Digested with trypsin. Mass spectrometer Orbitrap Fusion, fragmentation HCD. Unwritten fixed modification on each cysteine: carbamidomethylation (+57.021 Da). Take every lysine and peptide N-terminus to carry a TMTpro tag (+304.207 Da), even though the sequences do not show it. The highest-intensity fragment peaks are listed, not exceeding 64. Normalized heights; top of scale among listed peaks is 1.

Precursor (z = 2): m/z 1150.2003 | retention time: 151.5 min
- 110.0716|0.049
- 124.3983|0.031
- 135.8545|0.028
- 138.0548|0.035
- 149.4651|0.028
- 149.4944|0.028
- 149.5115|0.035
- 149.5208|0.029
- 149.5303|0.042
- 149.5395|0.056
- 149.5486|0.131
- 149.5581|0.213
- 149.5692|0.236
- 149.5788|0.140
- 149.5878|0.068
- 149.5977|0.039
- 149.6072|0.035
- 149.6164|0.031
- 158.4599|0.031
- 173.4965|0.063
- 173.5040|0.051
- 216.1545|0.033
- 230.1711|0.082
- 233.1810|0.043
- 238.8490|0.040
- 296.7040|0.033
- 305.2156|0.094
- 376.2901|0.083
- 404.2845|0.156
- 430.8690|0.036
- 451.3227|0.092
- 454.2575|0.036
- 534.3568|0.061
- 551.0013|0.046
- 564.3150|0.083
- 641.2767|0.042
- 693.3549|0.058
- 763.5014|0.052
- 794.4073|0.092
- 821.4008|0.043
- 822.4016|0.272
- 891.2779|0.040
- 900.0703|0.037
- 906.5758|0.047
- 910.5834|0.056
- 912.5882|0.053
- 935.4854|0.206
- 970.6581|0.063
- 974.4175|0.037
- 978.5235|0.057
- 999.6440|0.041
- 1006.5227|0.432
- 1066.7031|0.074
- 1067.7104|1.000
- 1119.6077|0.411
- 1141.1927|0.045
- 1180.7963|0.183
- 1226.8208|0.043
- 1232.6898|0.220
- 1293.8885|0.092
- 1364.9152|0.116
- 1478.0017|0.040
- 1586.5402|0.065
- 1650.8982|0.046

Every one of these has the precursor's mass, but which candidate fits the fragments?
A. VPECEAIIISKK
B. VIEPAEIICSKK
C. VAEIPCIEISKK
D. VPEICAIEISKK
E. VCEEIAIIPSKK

VCEEIAIIPSKK, choice E. Matching the b and y ions to the spectrum gives 3 for A, 3 for B, 3 for C, 3 for D and 15 for E.

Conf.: 99%
Matched peaks:
intact tag: 305.2156
a1: 376.2901
b1: 404.2845
y1: 451.3227
b2: 564.3150
b3: 693.3549
a4: 794.4073
b4: 822.4016
b5: 935.4854
y3: 970.6581
a6: 978.5235
b6: 1006.5227
y4: 1067.7104
b7: 1119.6077
precursor-H2O²⁺: 1141.1927
y5: 1180.7963
b8: 1232.6898
y6: 1293.8885
y7: 1364.9152
y8: 1478.0017